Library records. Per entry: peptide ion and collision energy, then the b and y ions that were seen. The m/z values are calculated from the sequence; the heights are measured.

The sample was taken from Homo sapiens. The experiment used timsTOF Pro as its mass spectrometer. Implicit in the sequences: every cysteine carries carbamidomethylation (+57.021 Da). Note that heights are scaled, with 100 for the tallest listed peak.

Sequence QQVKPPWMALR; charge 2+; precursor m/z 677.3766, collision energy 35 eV
```text
257.124: 100% "b2"
356.193: 49% "b3"
484.288: 41% "b4"
678.393: 77% "b6"
998.560: 12% "y8"
1097.629: 35% "y9"
```

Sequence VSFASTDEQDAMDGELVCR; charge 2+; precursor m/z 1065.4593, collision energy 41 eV
```text
335.150: 65% "y2"
547.302: 100% "y4"
593.293: 63% "b6"
676.345: 67% "y5"
708.320: 61% "b7"
733.366: 71% "y6"
848.393: 57% "y7"
965.421: 62% "b9"
979.434: 69% "y8"
1050.471: 42% "y9"
1537.626: 56% "y13"
```

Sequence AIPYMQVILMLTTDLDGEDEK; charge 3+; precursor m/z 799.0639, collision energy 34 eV
```text
445.245: 100% "b4"
520.225: 88% "y4"
561.743: 54% "y10 2+"
577.246: 58% "y5"
692.273: 57% "y6"
704.344: 17% "b6"
805.357: 39% "y7"
916.496: 74% "b8"
920.384: 87% "y8"
1021.432: 68% "y9"
1029.580: 65% "b9"
1122.480: 31% "y10"
1160.621: 98% "b10"
```

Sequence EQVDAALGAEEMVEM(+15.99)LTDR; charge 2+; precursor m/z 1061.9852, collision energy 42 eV
```text
258.108: 50% "b2"
290.146: 51% "y2"
614.278: 59% "b6"
651.313: 76% "y5"
727.362: 40% "b7"
780.356: 100% "y6"
784.384: 47% "b8"
984.463: 29% "b10"
1268.550: 44% "y10"
1343.615: 31% "b13"
```

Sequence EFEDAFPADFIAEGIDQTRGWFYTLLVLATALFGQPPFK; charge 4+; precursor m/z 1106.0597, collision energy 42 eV
```text
406.161: 57% "b3"
488.287: 61% "y4"
521.188: 22% "b4"
553.306: 65% "y10 2+"
588.824: 60% "y11 2+"
592.225: 43% "b5"
616.345: 62% "y5"
673.367: 66% "y6"
739.293: 100% "b6"
820.435: 66% "y7"
907.383: 50% "b8"
933.519: 37% "y8"
1004.556: 62% "y9"
1105.505: 57% "b20 2+"
1105.604: 26% "y10"
1106.614: 30% "y19 2+"
1176.641: 17% "y11"
1282.563: 29% "b11"
1353.600: 38% "b12"
1353.611: 24% "b23 2+"
```

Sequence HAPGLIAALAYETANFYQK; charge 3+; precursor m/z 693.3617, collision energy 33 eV
```text
330.695: 65% "b7 2+"
363.178: 40% "b4"
366.214: 47% "b8 2+"
422.756: 54% "b9 2+"
438.235: 47% "y3"
476.262: 68% "b5"
539.806: 72% "b11 2+"
585.303: 60% "y4"
589.346: 44% "b6"
617.791: 54% "y10 2+"
660.383: 56% "b7"
699.346: 46% "y5"
731.420: 47% "b8"
770.383: 23% "y6"
844.504: 48% "b9"
871.431: 100% "y7"
915.541: 42% "b10"
1000.473: 38% "y8"
1163.537: 46% "y9"
1234.574: 47% "y10"
```

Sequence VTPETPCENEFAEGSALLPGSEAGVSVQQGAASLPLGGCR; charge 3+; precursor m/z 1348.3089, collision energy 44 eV
```text
528.266: 79% "b5"
659.329: 52% "y6"
914.392: 28% "b8"
930.483: 43% "y9"
1049.521: 100% "y22 2+"
1198.124: 80% "y25 2+"
```

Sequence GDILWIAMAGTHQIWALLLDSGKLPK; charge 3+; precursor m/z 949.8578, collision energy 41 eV
```text
244.166: 75% "y2"
585.303: 16% "b5"
629.398: 61% "y6"
698.387: 94% "b6"
744.425: 60% "y7"
769.424: 64% "b7"
857.509: 59% "y8"
939.036: 84% "y17 2+"
996.032: 89% "b18 2+"
1075.593: 100% "y20 2+"
1132.135: 39% "y21 2+"
```

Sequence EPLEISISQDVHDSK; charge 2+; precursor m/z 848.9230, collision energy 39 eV
```text
340.187: 92% "b3"
349.172: 96% "y3"
469.229: 77% "b4"
582.313: 84% "b5"
585.299: 55% "y5"
669.345: 100% "b6"
700.326: 43% "y6"
915.417: 30% "y8"
1028.501: 72% "y9"
1115.533: 30% "y10"
```

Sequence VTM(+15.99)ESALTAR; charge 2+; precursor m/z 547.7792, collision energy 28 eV
```text
347.204: 32% "y3"
460.288: 31% "y4"
531.325: 51% "y5"
618.357: 64% "y6"
747.400: 63% "y7"
894.435: 100% "y8"
995.483: 27% "y9"
```

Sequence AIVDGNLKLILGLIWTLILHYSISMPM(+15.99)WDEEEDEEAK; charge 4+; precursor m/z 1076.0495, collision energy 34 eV
```text
591.262: 28% "y5"
660.916: 35% "b13 2+"
717.458: 48% "b14 2+"
762.296: 100% "y12 2+"
827.816: 3% "y13 2+"
974.106: 5% "b18 2+"
978.390: 11% "y8"
1052.922: 20% "y17 2+"
1093.417: 20% "y9"
1224.225: 20% "b22 2+"
1324.283: 20% "b24 2+"
1433.909: 33% "b14"
1523.584: 16% "y12"
```